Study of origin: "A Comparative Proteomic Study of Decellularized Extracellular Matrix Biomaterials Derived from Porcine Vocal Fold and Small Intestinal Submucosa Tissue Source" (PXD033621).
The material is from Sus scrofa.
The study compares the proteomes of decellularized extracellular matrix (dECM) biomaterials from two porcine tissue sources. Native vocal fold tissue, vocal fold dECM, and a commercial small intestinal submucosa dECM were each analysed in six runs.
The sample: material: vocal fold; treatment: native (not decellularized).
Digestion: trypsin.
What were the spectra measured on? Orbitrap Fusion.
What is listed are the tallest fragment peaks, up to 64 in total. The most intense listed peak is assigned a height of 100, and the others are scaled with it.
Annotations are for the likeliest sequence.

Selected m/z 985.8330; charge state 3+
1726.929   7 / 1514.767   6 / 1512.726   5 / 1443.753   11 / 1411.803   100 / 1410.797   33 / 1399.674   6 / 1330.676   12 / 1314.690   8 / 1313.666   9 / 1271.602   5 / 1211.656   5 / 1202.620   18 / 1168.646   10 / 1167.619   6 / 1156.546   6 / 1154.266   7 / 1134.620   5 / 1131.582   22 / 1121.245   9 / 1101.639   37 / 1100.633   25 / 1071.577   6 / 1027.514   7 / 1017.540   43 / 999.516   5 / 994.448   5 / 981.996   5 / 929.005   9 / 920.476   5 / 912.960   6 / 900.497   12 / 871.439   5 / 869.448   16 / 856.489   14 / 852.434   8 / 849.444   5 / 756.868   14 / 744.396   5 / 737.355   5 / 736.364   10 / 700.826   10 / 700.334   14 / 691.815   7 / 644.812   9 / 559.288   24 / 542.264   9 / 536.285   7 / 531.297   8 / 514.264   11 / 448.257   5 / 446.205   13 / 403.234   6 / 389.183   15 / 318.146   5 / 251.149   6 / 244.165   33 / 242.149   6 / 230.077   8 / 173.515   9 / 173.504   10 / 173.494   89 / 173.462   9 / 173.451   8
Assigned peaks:
| m/z | ion |
|---|---|
| 230.077 | b2 |
| 514.264 | b10^2+ |
| 536.285 | y5 |
| 691.815 | b13-NH3^2+ |
| 700.334 | b13^2+ |
| 736.364 | y7 |
| 756.868 | b14^2+ |
| 849.444 | y8 |
| 912.960 | b17^2+ |
| 920.476 | y9 |
| 999.516 | y10-H2O |
| 1017.540 | y10 |
| 1027.514 | b10 |
| 1131.582 | y11 |
| 1156.546 | b11 |
| 1202.620 | y12 |
| 1271.602 | b12 |
| 1313.666 | y13-NH3 |
| 1330.676 | y13 |
| 1443.753 | y14 |
| 1512.726 | b14 |
Putative peptide: DNVNANKGTLEDQIIQANPALEAFGNAK (0.99)
Molecular formula: C126H203N37O45
Bond coverage: 14 of 27
Precursor neutral mass: 2954.477 Da
Residues the ladder does not order: D1-N2, V3-L10, E22-A23, F24-K28
Another precursor seems to contribute: IGPYQPNVPVGIDYVIPK, charge 2, m/z 985.04; its peaks: y2 244.165, b5 559.288, b8 869.448, y10 1100.633, y13 1410.797